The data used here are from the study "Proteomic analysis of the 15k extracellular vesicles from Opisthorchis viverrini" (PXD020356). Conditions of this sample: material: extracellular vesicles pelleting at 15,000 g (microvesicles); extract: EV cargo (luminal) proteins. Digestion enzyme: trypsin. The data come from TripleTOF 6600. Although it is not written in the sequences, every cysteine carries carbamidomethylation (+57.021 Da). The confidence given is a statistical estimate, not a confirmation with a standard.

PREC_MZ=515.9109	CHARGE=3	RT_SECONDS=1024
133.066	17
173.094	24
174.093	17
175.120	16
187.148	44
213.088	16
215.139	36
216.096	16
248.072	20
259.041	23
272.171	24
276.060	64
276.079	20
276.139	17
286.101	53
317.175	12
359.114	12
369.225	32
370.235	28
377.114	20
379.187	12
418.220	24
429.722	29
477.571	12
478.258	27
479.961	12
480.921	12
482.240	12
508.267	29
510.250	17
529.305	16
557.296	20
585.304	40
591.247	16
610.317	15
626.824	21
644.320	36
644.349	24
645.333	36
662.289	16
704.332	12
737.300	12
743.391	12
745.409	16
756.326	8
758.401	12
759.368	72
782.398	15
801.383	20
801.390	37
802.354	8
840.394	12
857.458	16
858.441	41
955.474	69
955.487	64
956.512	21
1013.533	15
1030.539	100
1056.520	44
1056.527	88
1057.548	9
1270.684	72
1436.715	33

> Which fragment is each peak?
557.296 [y5]; 644.349 [y6 +S]; 743.391 [y7 +V]; 858.441 [y8 +D]; 429.722 [y8 2+]; 955.487 [y9 +P]; 1056.527 [y10 +T]; 585.304 [y11 2+ +I]; 1270.684 [y12 +T]; 477.571 [y13 3+ +C]; 276.060 [b2 +DC]; 377.114 [b3 +T]; 591.247 [b5 +IT]; 626.824 [y12-H2O 2+]; 248.072 [a2]

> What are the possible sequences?
* DCTITPDVSTATHK (99%)